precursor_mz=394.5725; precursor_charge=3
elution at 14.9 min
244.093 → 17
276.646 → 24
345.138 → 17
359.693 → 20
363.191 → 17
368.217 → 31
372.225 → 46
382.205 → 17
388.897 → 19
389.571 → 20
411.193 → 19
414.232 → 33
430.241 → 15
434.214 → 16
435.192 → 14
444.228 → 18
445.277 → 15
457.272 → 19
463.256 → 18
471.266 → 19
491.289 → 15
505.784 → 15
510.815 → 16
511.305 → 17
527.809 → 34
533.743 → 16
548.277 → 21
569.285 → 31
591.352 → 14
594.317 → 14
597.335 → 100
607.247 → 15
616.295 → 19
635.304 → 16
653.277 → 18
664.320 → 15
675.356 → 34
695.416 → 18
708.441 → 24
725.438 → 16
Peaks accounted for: 372.225 y3 | 388.897 parent-NH3+++ | 457.272 b4 | 591.352 parent++ | 597.335 y5 | 725.438 y6
Assignment: KLNTKPQPQK
Conf.: strong, 90%
Modifications: none
Calculated monoisotopic mass: 1180.6928 Da
Precursor mass error: +2.4 ppm
Share of listed intensity explained: 24%
Backbone bonds with an ion: 3 of 9
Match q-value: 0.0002
Order not fixed by the main ion series: K1-T4, P6-Q7, P8-K10

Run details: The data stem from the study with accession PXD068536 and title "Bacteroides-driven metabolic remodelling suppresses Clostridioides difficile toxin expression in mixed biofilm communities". The sample analysed here came from Phocaeicola dorei CL02T00C15. Protease used: trypsin. Acquisition was done on timsTOF Pro.